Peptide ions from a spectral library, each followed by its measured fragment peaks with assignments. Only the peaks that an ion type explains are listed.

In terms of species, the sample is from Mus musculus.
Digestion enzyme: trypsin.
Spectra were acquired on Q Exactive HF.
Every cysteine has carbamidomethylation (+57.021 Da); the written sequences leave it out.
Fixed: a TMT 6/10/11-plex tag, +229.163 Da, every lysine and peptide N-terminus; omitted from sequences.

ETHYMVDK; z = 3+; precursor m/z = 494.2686
{104.0534, 5} = immonium M
{110.0717, 49} = immonium H
{136.0759, 100} = immonium Y
{230.1703, 35} = cleaved tag
{290.1585, 1} = b3-18^2+
{299.1635, 23} = b3^2+
{331.2183, 7} = a1
{359.2130, 24} = b1
{376.2760, 36} = y1
{380.6948, 4} = b4^2+
{432.2663, 11} = a2
{442.2500, 10} = b2-18
{460.2606, 44} = b2
{491.3033, 26} = y2
{569.3251, 22} = a3
{579.3107, 3} = b3-18
{590.3718, 23} = y3
{597.3201, 47} = b3
{721.4130, 13} = y4
{760.3835, 2} = b4
{884.4760, 3} = y5
Confidence in the match: secure

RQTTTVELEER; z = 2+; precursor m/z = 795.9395
{102.0556, 12} = immonium E
{112.0874, 14} = immonium R-17
{158.0926, 19} = y1-17
{175.1192, 100} = y1
{215.1395, 7} = internal-EL-28
{230.1706, 27} = cleaved tag
{243.1343, 6} = internal-EL
{287.1348, 10} = y2-17
{304.1618, 91} = y2
{386.2720, 23} = b1
{409.2405, 5} = b5^2+
{458.7757, 9} = b6^2+
{497.3048, 6} = b2-17
{523.2968, 43} = b7^2+
{546.2888, 29} = y4
{579.8381, 12} = b8^2+
{598.3521, 7} = b3-17
{644.3610, 13} = b9^2+
{699.3981, 9} = b4-17
{708.8760, 8} = b10^2+
{786.9296, 9} = parent-18^2+
{787.4251, 86} = parent-17^2+
{800.4465, 18} = b5-17
{875.4496, 7} = y7
{888.5464, 10} = a6
{899.5176, 12} = b6-17
{916.5436, 6} = b6
{976.4987, 8} = y8
{1017.5914, 20} = a7
{1028.5596, 23} = b7-17
{1045.5857, 38} = b7
{1077.5459, 13} = y9
{1141.6426, 7} = b8-17
{1158.6705, 9} = b8
{1188.5801, 8} = y10-17
{1205.6052, 21} = y10
{1259.7207, 22} = a9
{1270.6830, 7} = b9-17
{1287.7136, 19} = b9
Confidence in the match: secure

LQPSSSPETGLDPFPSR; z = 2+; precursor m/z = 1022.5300
{101.0715, 1} = immonium Q
{102.0556, 1} = immonium E
{112.0876, 2} = immonium R-17
{120.0813, 1} = immonium F
{157.0974, 2} = internal-PS-28
{158.0929, 2} = y1-17
{175.1193, 11} = y1
{185.0923, 4} = internal-PS
{227.1029, 2} = internal-PE
{230.1706, 40} = cleaved tag
{245.1271, 4} = y2-17
{315.2597, 11} = a1
{328.1508, 1} = internal-PET
{342.1776, 19} = y3-17
{343.2547, 24} = b1
{359.2043, 7} = y3
{387.1874, 1} = internal-TGLD
{443.3186, 7} = a2
{471.3138, 25} = b2
{489.2453, 2} = y4-17
{506.2719, 1} = y4
{585.3165, 3} = y5-18
{586.2986, 4} = y5-17
{603.3262, 100} = y5
{613.2830, 3} = internal-PETGLD
{655.4003, 3} = b4
{714.4342, 2} = a5
{742.4333, 4} = b5
{801.4661, 3} = a6
{811.4510, 1} = b6-18
{829.4649, 5} = b6
{989.5071, 1} = y9
{1055.5562, 1} = b8
{1215.6007, 2} = y11
{1441.7407, 3} = b12
{1573.7479, 3} = y15
Confidence in the match: secure

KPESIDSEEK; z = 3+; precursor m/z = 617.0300
{102.0555, 5} = immonium E
{230.1704, 100} = cleaved tag
{294.2180, 10} = b1^2+
{296.1246, 4} = internal-PES-18
{314.1346, 5} = internal-PES
{376.2761, 27} = y1
{450.7818, 32} = b4^2+
{507.3242, 7} = b5^2+
{559.4339, 9} = a1
{564.8376, 34} = b6^2+
{587.4290, 22} = b1
{818.4121, 3} = y5-18
{872.5627, 4} = a4
{900.5598, 6} = b4
{1013.6395, 3} = b5
Confidence in the match: probable